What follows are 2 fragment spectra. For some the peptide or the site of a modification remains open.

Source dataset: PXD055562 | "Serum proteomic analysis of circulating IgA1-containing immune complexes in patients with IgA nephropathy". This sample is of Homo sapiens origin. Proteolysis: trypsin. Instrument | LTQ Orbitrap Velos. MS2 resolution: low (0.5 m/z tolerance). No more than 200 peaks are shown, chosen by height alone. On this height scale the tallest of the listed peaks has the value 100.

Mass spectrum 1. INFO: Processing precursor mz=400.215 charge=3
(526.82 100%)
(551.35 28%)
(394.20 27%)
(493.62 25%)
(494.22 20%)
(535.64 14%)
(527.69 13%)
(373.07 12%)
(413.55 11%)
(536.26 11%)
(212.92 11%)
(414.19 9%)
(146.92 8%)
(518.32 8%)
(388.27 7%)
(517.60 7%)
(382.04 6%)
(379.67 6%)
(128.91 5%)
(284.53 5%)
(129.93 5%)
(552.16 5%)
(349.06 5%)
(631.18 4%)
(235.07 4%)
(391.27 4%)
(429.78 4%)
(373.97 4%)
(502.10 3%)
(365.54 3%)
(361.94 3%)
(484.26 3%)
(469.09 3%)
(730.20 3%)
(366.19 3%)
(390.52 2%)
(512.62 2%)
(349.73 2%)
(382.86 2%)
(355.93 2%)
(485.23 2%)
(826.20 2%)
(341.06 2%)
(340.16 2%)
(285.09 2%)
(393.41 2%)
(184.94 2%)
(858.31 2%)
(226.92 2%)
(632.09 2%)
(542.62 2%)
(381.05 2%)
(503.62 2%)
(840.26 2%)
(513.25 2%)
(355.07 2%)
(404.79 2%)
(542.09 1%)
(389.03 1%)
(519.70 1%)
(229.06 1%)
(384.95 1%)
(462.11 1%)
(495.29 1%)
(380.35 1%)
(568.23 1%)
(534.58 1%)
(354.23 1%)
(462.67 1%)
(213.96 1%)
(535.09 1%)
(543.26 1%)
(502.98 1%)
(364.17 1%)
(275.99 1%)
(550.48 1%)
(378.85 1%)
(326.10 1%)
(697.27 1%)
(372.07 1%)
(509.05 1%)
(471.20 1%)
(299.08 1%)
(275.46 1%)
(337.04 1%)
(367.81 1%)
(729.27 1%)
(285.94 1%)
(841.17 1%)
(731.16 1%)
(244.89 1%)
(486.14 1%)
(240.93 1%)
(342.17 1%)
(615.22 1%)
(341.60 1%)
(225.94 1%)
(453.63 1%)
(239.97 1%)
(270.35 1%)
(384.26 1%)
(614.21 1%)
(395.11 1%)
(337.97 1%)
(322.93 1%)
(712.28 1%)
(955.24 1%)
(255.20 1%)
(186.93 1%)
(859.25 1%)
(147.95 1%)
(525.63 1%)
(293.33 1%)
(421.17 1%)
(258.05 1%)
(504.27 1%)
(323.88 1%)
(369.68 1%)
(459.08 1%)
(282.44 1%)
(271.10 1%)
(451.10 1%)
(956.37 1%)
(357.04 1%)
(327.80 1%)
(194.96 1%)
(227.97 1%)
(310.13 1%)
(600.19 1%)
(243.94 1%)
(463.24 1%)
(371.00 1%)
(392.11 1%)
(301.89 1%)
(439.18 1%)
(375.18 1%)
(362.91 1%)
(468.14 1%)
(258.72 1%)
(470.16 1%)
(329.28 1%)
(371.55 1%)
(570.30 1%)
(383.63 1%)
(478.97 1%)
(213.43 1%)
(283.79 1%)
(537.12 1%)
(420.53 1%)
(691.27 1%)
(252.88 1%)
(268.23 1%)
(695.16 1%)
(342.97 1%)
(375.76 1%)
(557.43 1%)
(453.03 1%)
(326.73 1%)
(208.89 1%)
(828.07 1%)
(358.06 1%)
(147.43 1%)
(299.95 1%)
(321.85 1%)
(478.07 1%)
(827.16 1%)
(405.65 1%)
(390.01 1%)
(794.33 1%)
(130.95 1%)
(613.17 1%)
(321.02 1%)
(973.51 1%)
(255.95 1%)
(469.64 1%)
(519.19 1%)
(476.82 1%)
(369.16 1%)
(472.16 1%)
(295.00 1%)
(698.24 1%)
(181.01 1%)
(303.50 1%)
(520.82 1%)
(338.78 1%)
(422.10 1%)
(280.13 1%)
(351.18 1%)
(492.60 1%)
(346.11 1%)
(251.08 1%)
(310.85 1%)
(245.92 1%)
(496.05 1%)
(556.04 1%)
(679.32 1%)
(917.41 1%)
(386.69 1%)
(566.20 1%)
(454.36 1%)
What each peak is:
146.92	y1 +K
373.07	y3 +LI
502.10	y4 +E
631.18	y5 +E
235.07	b2 +SF
284.53	b5++ +VAY
349.06	b6++ +E
413.55	b7++ +E
526.82	b9++ +LI
128.91	y1-H2O
484.26	y4-H2O
517.60	b9-H2O++
394.20	precursor-H2O+++
373.97	y3 iso1
502.98	y4 iso1
632.09	y5 iso1
Leading candidate: SFVAYEELIK
Confidence in the match: strong
Modified residues: none; Elemental formula: C57H87N11O17

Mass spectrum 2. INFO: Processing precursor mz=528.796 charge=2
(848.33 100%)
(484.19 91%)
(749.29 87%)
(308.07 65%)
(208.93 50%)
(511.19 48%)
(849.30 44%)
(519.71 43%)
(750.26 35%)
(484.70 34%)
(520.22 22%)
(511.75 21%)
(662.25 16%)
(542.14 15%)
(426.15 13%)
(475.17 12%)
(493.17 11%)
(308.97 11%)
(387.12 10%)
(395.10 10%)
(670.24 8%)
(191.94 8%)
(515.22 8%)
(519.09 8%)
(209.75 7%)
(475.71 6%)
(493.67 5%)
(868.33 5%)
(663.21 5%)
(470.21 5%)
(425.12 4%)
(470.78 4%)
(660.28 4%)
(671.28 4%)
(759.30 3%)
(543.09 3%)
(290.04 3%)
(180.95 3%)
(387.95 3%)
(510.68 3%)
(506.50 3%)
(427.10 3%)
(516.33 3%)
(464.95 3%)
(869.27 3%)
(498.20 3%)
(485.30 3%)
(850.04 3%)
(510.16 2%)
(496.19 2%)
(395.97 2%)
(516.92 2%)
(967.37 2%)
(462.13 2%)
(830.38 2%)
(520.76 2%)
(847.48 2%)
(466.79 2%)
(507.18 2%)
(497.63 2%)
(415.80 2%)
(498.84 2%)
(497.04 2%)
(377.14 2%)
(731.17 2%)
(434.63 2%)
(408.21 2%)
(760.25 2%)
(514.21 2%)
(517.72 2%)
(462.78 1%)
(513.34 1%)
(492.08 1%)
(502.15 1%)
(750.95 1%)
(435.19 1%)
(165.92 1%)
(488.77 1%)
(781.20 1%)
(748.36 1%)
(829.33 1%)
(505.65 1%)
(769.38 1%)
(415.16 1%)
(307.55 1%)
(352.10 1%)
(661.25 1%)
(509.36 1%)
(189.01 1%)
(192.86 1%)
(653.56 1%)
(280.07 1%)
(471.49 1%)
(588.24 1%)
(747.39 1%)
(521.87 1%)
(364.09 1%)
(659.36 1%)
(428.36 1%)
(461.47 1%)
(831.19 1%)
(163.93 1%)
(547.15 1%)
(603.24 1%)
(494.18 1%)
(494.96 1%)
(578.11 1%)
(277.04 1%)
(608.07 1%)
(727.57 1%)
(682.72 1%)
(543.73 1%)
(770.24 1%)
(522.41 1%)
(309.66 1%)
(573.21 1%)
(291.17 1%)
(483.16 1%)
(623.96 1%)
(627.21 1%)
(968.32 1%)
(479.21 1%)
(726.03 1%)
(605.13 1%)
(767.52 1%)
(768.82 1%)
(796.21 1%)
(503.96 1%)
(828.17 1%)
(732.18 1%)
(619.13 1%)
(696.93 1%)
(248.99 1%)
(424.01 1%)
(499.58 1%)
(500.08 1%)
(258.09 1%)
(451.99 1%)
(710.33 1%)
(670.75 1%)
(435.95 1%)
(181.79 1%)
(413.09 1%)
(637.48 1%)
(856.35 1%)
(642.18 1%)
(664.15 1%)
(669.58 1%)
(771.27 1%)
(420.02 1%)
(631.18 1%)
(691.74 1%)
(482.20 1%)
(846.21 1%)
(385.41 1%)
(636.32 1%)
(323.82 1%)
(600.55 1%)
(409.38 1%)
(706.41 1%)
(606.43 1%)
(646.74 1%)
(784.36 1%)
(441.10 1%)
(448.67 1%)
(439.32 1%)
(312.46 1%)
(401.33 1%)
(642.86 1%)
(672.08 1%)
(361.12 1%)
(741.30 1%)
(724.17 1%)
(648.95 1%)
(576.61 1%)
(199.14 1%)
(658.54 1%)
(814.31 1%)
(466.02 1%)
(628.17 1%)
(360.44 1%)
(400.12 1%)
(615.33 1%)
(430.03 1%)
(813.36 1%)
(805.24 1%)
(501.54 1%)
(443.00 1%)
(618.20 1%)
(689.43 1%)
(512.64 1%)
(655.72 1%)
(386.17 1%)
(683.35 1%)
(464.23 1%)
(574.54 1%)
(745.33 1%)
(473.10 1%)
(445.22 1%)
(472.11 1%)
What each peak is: none
Leading candidate: none found